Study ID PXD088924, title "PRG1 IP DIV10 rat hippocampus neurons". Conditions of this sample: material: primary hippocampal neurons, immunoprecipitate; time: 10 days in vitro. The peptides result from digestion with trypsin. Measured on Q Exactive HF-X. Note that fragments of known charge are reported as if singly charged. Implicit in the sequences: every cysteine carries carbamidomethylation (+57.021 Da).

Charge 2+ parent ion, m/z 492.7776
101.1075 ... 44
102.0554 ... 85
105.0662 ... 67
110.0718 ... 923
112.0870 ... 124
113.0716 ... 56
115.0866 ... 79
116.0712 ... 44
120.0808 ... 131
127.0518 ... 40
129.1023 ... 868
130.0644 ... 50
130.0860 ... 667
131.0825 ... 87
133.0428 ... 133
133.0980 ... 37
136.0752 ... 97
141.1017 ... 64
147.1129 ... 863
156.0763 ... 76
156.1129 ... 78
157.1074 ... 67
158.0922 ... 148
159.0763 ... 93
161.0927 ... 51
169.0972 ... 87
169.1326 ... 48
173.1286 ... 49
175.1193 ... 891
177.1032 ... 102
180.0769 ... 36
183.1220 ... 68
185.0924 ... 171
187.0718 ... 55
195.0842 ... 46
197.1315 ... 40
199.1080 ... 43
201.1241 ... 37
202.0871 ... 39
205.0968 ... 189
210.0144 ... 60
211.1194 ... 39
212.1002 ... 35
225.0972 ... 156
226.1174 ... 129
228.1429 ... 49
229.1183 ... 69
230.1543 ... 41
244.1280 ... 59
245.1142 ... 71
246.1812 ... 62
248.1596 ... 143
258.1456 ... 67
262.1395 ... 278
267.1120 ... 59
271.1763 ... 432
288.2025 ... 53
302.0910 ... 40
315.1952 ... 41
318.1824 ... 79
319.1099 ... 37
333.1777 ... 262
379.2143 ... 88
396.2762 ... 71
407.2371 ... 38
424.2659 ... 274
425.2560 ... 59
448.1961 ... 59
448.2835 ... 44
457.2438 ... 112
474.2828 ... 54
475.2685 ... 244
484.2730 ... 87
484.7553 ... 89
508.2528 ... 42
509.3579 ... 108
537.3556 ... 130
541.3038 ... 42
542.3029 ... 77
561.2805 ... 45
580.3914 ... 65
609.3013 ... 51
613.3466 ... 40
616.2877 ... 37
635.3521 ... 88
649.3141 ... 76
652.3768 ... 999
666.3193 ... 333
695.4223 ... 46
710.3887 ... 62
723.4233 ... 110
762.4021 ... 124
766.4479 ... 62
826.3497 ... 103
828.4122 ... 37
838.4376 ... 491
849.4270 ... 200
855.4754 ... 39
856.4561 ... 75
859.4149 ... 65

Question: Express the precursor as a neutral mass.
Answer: The neutral mass is 983.541 Da, from (m/z − 1.00728) × 2.

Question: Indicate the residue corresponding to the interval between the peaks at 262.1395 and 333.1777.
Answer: It works out to 71.0382, which fits alanine (A) (residue mass 71.0371).

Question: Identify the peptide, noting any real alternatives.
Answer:
  RAPVIDADK: firm

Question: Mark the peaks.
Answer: immonium K = 101.1075; immonium R-NH3 = 112.0870; y1-H2O = 129.1023; y1-NH3 = 130.0860; y1 = 147.1129; b2-NH3 = 211.1194; b2 = 228.1429; y2-H2O = 244.1280; y2-NH3 = 245.1142; y2 = 262.1395; b6-NH3++ = 318.1824; y3 = 333.1777; y7++ = 379.2143; b4-NH3 = 407.2371; b4 = 424.2659; y4 = 448.1961; precursor-NH3++ = 484.2730; a5 = 509.3579; b5 = 537.3556; y5 = 561.2805; b6-NH3 = 635.3521; b6 = 652.3768; a7 = 695.4223; b7 = 723.4233; b8 = 838.4376

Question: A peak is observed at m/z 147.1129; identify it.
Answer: The identity of the m/z 147.1129 peak is y1: the last residue (K), charge 1+.